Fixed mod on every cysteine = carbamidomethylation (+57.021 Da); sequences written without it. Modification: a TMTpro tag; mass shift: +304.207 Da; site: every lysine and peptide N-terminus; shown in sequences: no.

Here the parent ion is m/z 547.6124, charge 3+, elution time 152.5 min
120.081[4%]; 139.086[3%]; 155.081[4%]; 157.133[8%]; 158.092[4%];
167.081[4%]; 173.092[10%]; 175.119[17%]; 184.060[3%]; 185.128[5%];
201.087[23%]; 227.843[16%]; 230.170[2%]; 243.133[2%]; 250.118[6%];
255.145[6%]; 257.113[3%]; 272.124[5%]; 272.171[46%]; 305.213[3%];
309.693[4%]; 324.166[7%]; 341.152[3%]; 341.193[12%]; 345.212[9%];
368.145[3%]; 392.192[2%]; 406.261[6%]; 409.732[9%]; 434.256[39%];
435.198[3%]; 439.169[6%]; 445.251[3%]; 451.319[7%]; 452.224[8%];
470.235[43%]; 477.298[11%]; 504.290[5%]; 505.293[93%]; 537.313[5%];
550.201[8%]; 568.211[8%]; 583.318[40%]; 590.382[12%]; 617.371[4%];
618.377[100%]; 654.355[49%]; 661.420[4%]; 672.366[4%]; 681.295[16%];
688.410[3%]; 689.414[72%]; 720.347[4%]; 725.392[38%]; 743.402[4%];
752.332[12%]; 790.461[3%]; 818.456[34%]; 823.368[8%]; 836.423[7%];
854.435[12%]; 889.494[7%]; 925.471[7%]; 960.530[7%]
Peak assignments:
157.133,internal AL-28
158.092,y1-17
173.092,internal AE-28
175.119,y1
185.128,internal AL
201.087,internal AE
243.133,internal LE
255.145,y2-17
272.124,internal AEA
272.171,y2
305.213,intact tag
341.152,y5^2
341.193,y3-98
406.261,a1
434.256,b1
439.169,y3
470.235,y4-98
477.298,a2
505.293,b2
550.201,y4-18
568.211,y4
583.318,y5-98
590.382,a3
618.377,b3
654.355,y6-98
661.420,a4
681.295,y5
689.414,b4
725.392,y7-98
752.332,y6
790.461,a5
818.456,b5
823.368,y7
854.435,y8-98
889.494,b6
925.471,y9-98
960.530,b7
Matches:
1. EALAEAALES[Phospho]PR (99%)
Molecular formula: C61[13C]7H115N16[15N]2O26P
Mass error: +0.6 ppm
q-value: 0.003
Source protein: Na(+)/H(+) exchange regulatory cofactor NHE-RF1 (NHERF1, O14745)
Location: 271-282
Taxon: Homo sapiens
Order taken from the database: none

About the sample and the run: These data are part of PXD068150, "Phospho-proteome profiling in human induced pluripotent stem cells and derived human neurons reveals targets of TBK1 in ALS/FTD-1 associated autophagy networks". Sample source (organism): Homo sapiens. Cell pellets lysed in guanidine HCl, reduced, alkylated, LysC/trypsin digested, TMTpro 18-plex labelled and pooled; TiO2 phosphopeptide enrichment with flow-through kept; high-pH reversed-phase fractionation; Orbitrap LC-MS/MS with HCD MS2. The sample: method: TMTpro 18-plex, Orbitrap HCD MS2. Peptides were produced with trypsin as the protease. Which fragmentation method? HCD.